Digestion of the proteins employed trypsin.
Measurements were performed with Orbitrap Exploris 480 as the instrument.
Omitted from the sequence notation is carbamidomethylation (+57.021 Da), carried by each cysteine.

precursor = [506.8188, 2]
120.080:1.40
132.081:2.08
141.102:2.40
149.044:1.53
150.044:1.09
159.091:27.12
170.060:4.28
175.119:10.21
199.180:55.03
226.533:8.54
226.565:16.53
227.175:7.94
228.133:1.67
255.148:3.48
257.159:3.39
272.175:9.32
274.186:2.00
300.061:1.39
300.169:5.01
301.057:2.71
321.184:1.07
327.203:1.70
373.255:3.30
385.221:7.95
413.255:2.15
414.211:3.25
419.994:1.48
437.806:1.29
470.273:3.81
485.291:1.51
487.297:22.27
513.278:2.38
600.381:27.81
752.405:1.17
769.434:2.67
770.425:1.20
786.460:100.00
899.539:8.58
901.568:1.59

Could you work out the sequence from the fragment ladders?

With m/z 506.8188 and charge 2+, the precursor has a neutral mass of 1011.623 Da.

Starting from water plus a proton (19.018), the y series reads from the C-terminus:
y1 175.119: +156.101 = R
y2 274.186: +99.067 = V
y3 373.255: +99.069 = V
y4 487.297: +114.042 = N
y5 600.381: +113.084 = L/I
y6 786.460: +186.079 = W
y7 899.539: +113.079 = L/I
Remaining mass between the last y ion and MH+: 113.09 = L/I

b series, N-terminal end first, starting from the mass of a proton (1.007):
b2 227.175: +226.168 = a gap consistent with L/I + L/I
b3 413.255: +186.080 = W

The matched peptide reads IIWLNVVR and has a calculated mass of 1011.623 Da. The steps do not tell L from I, so the letters chosen there are not shown by the ladders.

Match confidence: confident
Peak annotations: 786.460 -> y6, 199.180 -> a2, 600.381 -> y5, 159.091 -> W immonium, 487.297 -> y4, 175.119 -> y1, 272.175 -> int. IW-CO, 899.539 -> y7, 385.221 -> y6-NH3++, 227.175 -> b2, 300.169 -> int. IW, 470.273 -> y4-NH3, 257.159 -> y2-NH3, 373.255 -> y3, 414.211 -> int. WLN, 769.434 -> y6-NH3, 513.278 -> int. WLNV, 413.255 -> b3, 274.186 -> y2, 327.203 -> int. LNV, 228.133 -> int. LN